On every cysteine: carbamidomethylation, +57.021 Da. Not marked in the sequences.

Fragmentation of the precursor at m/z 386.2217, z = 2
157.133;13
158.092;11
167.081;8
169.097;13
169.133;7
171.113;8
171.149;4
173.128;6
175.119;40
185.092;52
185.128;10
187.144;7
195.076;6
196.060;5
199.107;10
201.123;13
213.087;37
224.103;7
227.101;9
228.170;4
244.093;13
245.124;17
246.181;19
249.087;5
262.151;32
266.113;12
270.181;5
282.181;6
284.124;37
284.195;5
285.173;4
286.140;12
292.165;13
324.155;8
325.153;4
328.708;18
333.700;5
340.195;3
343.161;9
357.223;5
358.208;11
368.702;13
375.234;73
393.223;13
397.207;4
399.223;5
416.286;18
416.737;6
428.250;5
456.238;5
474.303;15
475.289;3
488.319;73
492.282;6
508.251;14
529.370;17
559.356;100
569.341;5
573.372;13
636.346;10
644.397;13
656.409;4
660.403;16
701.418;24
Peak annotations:
mz,ion
157.133,internal AL-CO
158.092,y1-NH3+
169.097,internal PA
173.128,internal LS-CO
175.119,y1+
185.092,a2+
185.128,internal AL
195.076,b2-H2O+
201.123,internal LS
213.087,b2+
245.124,y2-NH3+
262.151,y2+
266.113,b3-H2O+
282.181,internal PAL
284.124,b3+
328.708,y6++
357.223,y3-H2O+
358.208,y3-NH3+
375.234,y3+
397.207,b4+
488.319,y4+
492.282,b5-H2O+
559.356,y5+
656.409,y6+
Likeliest peptide: DPALLSR
Posterior probability: 0.99
Formula: C33H58N10O11
Share of listed intensity explained: 62%
Protein: S-methyl-5'-thioadenosine phosphorylase (mtaP, Q5LNZ2)
Organism: Ruegeria pomeroyi
Looks chimeric with: AGDLGIVK [z=2] - b3+ 244.093, y2+ 246.181, y4+ 416.286, y5+ 529.370, y6+ 644.397, y7+ 701.418

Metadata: The study's record names Alteromonas macleodii and Ruegeria pomeroyi DSS-3. Conditions of this sample: strain: DSS-3; material: cells; medium: acetate. Protease: trypsin. Run on Orbitrap Fusion.